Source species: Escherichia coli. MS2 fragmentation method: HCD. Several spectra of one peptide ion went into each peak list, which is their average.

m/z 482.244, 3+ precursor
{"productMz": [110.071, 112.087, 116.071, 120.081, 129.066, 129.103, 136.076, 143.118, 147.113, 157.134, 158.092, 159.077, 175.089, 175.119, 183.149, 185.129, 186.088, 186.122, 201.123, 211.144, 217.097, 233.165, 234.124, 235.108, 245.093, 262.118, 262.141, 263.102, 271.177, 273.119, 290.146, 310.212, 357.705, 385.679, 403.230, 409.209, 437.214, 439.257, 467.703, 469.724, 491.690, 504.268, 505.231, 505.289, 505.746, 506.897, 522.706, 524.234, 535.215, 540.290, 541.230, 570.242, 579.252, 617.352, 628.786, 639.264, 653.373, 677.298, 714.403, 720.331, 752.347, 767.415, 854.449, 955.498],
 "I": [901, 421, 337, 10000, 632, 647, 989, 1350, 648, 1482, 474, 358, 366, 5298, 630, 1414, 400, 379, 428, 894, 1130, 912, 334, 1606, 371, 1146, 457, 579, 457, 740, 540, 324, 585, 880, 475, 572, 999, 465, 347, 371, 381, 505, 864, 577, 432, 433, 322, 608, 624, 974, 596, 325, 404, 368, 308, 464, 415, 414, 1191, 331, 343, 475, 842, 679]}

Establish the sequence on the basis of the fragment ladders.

With m/z 482.244 and charge 3+, the precursor has a neutral mass of 1443.710 Da.

y series, reading in from the C-terminus, initial value water plus a proton (19.018):
y1 175.119: +156.101 = R
y2 290.146: +115.027 = D
y3 403.230: +113.084 = L/I
y4 540.290: +137.060 = H
y5 653.373: +113.083 = L/I
y6 767.415: +114.042 = N
y7 854.449: +87.034 = S
y8 955.498: +101.049 = T
Gap between the last y ion and the whole peptide (MH+): 489.22 = a gap, left open

So far the sequence reads [489.22 Da]TSNLHLDR, with masses in place of the unread parts. Read L as L or I.

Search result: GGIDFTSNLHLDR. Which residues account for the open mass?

GGIDF weighs 489.222, for the gap of 489.22.
Peptide mass: 1443.711 Da (calculated).

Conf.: very strong
Fragment annotation: 110.071 immonium H; 112.087 immonium R-NH3; 120.081 immonium F; 158.092 y1-NH3; 175.119 y1; 235.108 internal-DF-CO; 263.102 internal-DF; 273.119 y2-NH3; 290.146 y2; 403.230 y3; 540.290 y4; 653.373 y5; 767.415 y6; 854.449 y7; 955.498 y8